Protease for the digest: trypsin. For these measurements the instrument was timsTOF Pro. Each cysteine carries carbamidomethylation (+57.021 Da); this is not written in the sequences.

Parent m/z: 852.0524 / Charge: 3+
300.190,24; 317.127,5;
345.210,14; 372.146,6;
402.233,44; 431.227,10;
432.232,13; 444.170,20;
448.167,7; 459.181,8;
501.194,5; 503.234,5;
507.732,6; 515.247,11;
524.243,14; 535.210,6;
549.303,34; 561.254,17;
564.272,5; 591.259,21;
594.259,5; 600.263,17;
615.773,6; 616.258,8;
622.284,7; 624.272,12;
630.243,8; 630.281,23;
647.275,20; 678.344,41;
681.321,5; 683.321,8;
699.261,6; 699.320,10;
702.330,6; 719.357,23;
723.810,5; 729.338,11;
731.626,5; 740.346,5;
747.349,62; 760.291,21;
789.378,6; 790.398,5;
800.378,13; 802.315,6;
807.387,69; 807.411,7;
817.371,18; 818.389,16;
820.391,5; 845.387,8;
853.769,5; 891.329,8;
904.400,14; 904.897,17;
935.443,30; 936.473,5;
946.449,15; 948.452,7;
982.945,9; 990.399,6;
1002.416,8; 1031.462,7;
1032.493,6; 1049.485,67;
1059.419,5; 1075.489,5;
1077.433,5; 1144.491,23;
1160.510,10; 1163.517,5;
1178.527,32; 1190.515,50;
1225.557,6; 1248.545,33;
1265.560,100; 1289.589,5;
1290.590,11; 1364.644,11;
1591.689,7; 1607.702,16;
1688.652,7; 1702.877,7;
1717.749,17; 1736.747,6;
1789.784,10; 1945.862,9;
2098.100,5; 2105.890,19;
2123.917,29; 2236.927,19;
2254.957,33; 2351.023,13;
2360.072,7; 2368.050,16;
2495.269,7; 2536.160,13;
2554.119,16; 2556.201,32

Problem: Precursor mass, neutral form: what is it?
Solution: In daltons, 2553.135, from (m/z − 1.00728) × 3.

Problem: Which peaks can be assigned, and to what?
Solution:
345.21 y3
402.23 y4
549.30 y5
678.34 y6
807.39 y7
935.44 y8
1049.49 y9
1178.53 y10
1265.56 y11
1364.64 y12
1736.75 y15
904.40 y16++
2123.92 y19
2254.96 y20
2368.05 y21
300.19 b3
431.23 b4
591.26 b5
747.35 b7
818.39 b8
946.45 b9
1075.49 b10
1190.52 b11
1289.59 b12
789.38 y7-H2O
1031.46 y9-H2O
1160.51 y10-H2O
1248.55 y11-NH3
624.27 y11-H2O++
1591.69 y14-NH3
1789.78 y16-H2O
1945.86 y18-H2O
2105.89 y19-H2O
2236.93 y20-H2O
2351.02 y21-NH3
1225.56 y22-NH3++
630.28 b6-H2O
729.34 b7-H2O
800.38 b8-H2O
719.36 a7
790.40 a8
317.13 internal CGV
444.17 internal AQED
448.17 internal MCGV
459.18 internal SENQ
501.19 internal ENQE
904.90 y16++ M+1

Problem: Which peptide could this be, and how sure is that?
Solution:
1. SVIMCGVAQEDVSENQEEFGPTK, firm

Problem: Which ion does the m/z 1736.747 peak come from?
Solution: m/z 1736.747, ion y15, the last 15 residues (QEDVSENQEEFGPTK), charge 1+.

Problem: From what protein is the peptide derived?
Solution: C3/C5 convertase (si:ch1073-280e3.1, A0A1S3NRD5, Salmo salar), residues 502 to 524; the same sequence is also encoded elsewhere (other genes: 1).

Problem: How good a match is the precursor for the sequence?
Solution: Referenced to the computed m/z of 852.0527, the error is -0.4 ppm.

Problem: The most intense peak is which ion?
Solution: The m/z 1265.560 peak is y11, meaning the last 11 residues (SENQEEFGPTK), charge 1+.